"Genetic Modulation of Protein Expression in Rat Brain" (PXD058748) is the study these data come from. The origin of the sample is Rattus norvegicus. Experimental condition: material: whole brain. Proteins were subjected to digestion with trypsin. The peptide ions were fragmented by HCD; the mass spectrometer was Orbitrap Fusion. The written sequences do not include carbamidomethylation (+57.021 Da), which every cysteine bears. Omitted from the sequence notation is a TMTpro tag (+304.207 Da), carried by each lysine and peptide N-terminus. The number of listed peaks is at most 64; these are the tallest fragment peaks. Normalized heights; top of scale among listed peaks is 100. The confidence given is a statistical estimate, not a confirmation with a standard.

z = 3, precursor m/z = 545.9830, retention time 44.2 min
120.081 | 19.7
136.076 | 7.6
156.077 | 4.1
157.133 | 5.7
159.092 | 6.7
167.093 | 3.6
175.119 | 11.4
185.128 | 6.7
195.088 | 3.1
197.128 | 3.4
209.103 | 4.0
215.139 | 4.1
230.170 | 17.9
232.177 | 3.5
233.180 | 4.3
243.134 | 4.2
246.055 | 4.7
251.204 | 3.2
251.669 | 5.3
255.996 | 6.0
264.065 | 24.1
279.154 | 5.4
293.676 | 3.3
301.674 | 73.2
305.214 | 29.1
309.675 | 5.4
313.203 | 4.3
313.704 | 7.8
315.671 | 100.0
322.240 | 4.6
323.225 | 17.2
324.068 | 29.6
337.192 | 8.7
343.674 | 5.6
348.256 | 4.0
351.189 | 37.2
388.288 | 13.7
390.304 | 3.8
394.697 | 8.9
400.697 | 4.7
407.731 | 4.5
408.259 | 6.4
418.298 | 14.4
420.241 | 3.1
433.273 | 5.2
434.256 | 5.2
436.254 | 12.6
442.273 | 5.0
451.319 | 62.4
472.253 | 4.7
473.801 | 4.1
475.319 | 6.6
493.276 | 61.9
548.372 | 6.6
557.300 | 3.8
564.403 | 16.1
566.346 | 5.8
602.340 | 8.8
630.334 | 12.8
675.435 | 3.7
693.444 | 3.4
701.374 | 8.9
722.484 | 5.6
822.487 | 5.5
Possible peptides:
#1 MGHALEEIK (very strong, 99%)
Calculated mass: 1634.9311 Da
Share of listed intensity explained: 51%
Backbone bonds with an ion: 8 of 8
Source protein: KH RNA binding domain containing, signal transduction associated 3 (Khdrbs3, A0ABK0LBZ8)
Protein's organism: Rattus norvegicus
Measured neutral mass: 1634.927 Da
Peak annotations: 451.319 y1 | 564.403 y2 | 693.444 y3 | 822.487 y4 | 436.254 b1 | 493.276 b2 | 630.334 b3 | 315.671 b3²⁺ | 701.374 b4 | 351.189 b4²⁺ | 407.731 b5²⁺ | 472.253 b6²⁺ | 675.435 y3-H2O | 408.259 a1 | 602.340 a3 | 157.133 internal-AL-CO | 167.093 internal-GH-CO | 185.128 internal-AL | 195.088 internal-GH | 209.103 internal-HA | 215.139 internal-LE-CO | 243.134 internal-LE | 305.214 whole tag